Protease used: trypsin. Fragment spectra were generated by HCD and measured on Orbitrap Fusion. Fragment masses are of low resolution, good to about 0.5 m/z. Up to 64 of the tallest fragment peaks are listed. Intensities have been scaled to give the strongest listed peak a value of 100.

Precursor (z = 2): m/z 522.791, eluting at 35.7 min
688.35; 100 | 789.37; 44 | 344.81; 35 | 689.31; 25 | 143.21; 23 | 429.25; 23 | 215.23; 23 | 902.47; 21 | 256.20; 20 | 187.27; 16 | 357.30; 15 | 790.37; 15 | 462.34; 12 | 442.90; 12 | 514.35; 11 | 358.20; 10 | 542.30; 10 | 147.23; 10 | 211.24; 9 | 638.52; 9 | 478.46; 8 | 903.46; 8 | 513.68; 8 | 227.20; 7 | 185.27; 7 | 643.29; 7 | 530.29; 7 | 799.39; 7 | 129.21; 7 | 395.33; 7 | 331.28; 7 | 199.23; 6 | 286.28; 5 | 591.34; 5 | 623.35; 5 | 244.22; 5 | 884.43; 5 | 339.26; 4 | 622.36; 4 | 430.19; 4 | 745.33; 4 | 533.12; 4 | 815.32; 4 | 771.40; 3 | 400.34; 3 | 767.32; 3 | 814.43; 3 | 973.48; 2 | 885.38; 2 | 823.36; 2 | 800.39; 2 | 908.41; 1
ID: AALTPEMAIK
Probability: 99%
Calculated monoisotopic mass: 1043.5685 Da; Matched intensity: 66%; Bonds covered: 8 of 9; Precursor neutral mass: 1043.567 Da
Peak annotations:
688.35; 100 [y6] | 789.37; 44 [y7] | 344.81; 35 [y6++] | 689.31; 25 [y6 13C] | 143.21; 23 [b2] | 429.25; 23 [?] | 215.23; 23 [?] | 902.47; 21 [y8] | 256.20; 20 [b3] | 187.27; 16 [?] | 357.30; 15 [b4] | 790.37; 15 [y7 13C] | 462.34; 12 [y4] | 442.90; 12 [y8-H2O++] | 514.35; 11 [?] | 358.20; 10 [?] | 542.30; 10 [?] | 147.23; 10 [y1] | 211.24; 9 [?] | 638.52; 9 [?] | 478.46; 8 [y9-H2O++] | 903.46; 8 [y8 13C] | 513.68; 8 [?] | 227.20; 7 [?] | 185.27; 7 [?] | 643.29; 7 [?] | 530.29; 7 [?] | 799.39; 7 [?] | 129.21; 7 [y1-H2O] | 395.33; 7 [y7++] | 331.28; 7 [y3] | 199.23; 6 [?] | 286.28; 5 [?] | 591.34; 5 [y5] | 623.35; 5 [?] | 244.22; 5 [?] | 884.43; 5 [y8-H2O] | 339.26; 4 [b4-H2O] | 622.36; 4 [?] | 430.19; 4 [?] | 745.33; 4 [?] | 533.12; 4 [?] | 815.32; 4 [?] | 771.40; 3 [y7-H2O] | 400.34; 3 [?] | 767.32; 3 [b8-H2O] | 814.43; 3 [?] | 973.48; 2 [y9] | 885.38; 2 [y8-H2O 13C] | 823.36; 2 [?] | 800.39; 2 [?] | 908.41; 1 [?]